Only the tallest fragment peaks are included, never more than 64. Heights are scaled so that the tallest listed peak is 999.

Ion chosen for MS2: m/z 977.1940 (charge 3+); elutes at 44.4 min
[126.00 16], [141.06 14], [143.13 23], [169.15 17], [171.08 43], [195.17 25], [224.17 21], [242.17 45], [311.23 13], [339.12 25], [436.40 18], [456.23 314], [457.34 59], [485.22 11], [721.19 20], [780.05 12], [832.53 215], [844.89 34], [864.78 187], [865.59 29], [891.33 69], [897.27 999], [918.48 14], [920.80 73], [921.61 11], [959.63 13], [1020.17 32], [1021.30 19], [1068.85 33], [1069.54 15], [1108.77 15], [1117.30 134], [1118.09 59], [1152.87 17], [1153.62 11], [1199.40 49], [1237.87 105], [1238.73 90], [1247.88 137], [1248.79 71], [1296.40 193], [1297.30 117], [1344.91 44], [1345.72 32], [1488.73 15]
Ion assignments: 456.23 -> y4; 1199.40 -> y23²⁺; 1247.88 -> y24²⁺; 832.53 -> y24³⁺; 1296.40 -> y25²⁺; 864.78 -> y25³⁺; 1344.91 -> y26²⁺; 897.27 -> y26³⁺; 171.08 -> b2; 242.17 -> b3; 339.12 -> b4; 1237.87 -> b25²⁺; 224.17 -> b3-H2O; 143.13 -> a2; 457.34 -> y4 13C
Putative peptide: GLAPPPPTSASPSLLSNRPPPPARDPPSR [0.90]
Bonds covered: 6 of 28
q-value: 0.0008
Species: Homo sapiens
Observed mass: 2928.560 Da
Residues the ladder does not order: G1-L2, P7-D25, P26-R29

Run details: Sample organism: Homo sapiens. Sample conditions: strain: HEK; material: cell lysate; extract: GFP-Trap immunoprecipitation, on-bead trypsin/LysC digest; time: 2 days after transfection. The protease here was trypsin. The instrument was Orbitrap Fusion, and the fragmentation method was HCD. MS2 resolution: low (0.5 m/z tolerance).